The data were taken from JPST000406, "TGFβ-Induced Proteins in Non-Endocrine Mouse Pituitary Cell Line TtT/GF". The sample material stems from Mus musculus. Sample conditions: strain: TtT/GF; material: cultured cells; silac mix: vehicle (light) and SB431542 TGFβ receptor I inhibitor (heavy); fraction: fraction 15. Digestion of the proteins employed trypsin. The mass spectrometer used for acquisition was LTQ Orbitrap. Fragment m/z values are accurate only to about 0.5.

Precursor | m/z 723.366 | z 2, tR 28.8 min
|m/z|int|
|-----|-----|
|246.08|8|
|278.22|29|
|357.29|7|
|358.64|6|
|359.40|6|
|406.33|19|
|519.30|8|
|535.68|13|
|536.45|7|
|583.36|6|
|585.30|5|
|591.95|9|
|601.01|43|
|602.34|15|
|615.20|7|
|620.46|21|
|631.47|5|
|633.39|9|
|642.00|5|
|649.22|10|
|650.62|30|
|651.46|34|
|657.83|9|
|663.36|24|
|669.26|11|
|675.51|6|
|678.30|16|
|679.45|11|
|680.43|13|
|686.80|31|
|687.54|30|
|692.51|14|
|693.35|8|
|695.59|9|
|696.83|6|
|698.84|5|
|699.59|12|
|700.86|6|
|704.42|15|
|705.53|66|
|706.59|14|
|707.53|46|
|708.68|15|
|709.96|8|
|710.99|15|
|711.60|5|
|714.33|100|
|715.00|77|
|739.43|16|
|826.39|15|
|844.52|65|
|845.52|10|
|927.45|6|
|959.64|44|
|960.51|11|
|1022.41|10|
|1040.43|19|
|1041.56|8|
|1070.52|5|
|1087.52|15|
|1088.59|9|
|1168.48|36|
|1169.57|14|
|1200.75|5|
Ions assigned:
mz,ion
278.22,y(2)
406.33,y(3)
519.30,y(4)
620.46,y(5)
707.53,y(6)
844.52,y(7)
959.64,y(8)
1087.52,y(9)
1200.75,y(10)
601.01,y(10)^2+
657.83,y(11)^2+
246.08,b(2)
602.34,b(5)
739.43,b(6)
826.39,b(7)
927.45,b(8)
1040.43,b(9)
1168.48,b(10)
633.39,b(11)^2+
1070.52,y(9)-17
585.30,b(5)-17
714.33,p-18^2+
708.68,y(6) isotope
845.52,y(7) isotope
960.51,y(8) isotope
1041.56,b(9) isotope
1088.59,y(9) isotope
1169.57,b(10) isotope
Sequence: MNLQDHSTLQPR[Label:13C(6)] - 99%
Calculated mass: 1444.7188 Da; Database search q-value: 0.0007; Organism: Mus musculus; Order not shown by the fragments: none